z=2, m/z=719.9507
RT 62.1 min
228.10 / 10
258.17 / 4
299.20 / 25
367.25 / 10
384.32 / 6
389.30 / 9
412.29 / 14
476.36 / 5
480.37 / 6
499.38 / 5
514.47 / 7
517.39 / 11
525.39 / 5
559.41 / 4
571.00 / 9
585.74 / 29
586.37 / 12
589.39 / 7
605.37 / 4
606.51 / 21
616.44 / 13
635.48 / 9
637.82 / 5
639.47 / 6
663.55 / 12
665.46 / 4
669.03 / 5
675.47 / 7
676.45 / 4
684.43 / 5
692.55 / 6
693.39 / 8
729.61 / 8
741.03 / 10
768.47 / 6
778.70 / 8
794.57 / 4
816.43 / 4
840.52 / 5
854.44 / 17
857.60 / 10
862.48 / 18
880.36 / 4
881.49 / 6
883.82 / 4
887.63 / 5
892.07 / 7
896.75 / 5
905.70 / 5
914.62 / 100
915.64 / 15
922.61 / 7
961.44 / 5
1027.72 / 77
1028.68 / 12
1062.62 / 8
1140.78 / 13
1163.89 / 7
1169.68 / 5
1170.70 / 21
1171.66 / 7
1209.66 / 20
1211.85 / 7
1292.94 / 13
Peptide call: LNAILGQIVKLEK, probability 99%
Calculated mass: 1437.8919 Da
Bond coverage: 12 of 12
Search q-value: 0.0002
Measured neutral mass: 1437.887 Da
Ions assigned: 389.30 = y3+, 517.39 = y4+, 616.44 = y5+, 729.61 = y6+, 857.60 = y7+, 914.62 = y8+, 1027.72 = y9+, 514.47 = y9++, 1140.78 = y10+, 571.00 = y10++, 1211.85 = y11+, 606.51 = y11++, 663.55 = y12++, 228.10 = b2+, 299.20 = b3+, 412.29 = b4+, 525.39 = b5+, 922.61 = b9+, 1163.89 = b11+, 1292.94 = b12+, 258.17 = y2-H2O+, 499.38 = y4-H2O+, 840.52 = y7-NH3+, 896.75 = y8-H2O+, 692.55 = b7-H2O+, 693.39 = b7-NH3+, 905.70 = b9-NH3+, 384.32 = a4+, 915.64 = y8+ iso1, 1028.68 = y9+ iso1

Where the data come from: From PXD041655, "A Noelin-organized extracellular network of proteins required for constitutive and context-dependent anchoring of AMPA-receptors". Species in the dataset: Mus musculus and Rattus norvegicus. The study asks how secreted Noelin (olfactomedin) proteins organize an extracellular network that anchors AMPA-type glutamate receptors. Solubilized brain membrane fractions from wild-type and Noelin knockout mice were affinity-purified with antibodies against Noelin-1, a His tag or the AMPA receptor subunits GluA1-4, and the co-purified proteins were identified by mass spectrometry. The sample: method: Orbitrap Elite, nanoLC-MS/MS, CID top-10, positive; genotype: wild type; treatment: affinity purification with anti-GluA1-4 antibody mix. Proteolytic enzyme: trypsin. Fragmentation was done with CID. Fragment tolerance: 0.5 m/z.